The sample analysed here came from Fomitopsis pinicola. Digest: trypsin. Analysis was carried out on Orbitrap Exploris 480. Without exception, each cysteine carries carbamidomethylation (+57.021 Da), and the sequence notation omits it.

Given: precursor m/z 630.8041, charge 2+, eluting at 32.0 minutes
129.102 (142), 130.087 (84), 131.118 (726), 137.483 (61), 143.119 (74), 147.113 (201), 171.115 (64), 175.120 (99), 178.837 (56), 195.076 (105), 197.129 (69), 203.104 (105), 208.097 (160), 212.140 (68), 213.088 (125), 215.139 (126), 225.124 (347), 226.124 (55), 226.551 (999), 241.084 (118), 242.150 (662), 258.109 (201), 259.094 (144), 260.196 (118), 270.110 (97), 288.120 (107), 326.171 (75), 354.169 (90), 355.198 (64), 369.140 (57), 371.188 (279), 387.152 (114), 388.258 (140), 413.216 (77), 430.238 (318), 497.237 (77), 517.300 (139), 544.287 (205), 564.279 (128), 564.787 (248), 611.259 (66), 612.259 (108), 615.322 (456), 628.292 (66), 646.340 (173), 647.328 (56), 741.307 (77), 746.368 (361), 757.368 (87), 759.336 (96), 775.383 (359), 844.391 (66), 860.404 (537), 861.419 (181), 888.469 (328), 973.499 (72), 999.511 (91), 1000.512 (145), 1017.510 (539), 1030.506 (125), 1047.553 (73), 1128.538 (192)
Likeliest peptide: ETGLNMANPASR
Confidence: 99%
Other contenders: -
PTMs: none | Calculated mass: 1259.5928 Da | Intensity explained: 24% | Bond coverage: 8 of 11 | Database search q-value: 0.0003 | Observed mass: 1259.594 Da | Residues whose order the peaks leave open: E1-T2, P9-S11
Explained peaks:
y8	860.404
y6	615.322
y7	746.368
y4	430.238
y5	544.287
b2-H2O	213.088
y10	1030.506
b3	288.120
a2	203.104
y1	175.120
b3-H2O	270.110
b5-H2O	497.237
y4-NH3	413.216
y9	973.499
Probably co-isolated: IQEIEEEQIK [z=2] - y1 147.113, b2 242.150, y2 260.196, y3 388.258, y4 517.300, y5 646.340, y6 775.383, y7 888.469, y8 1017.510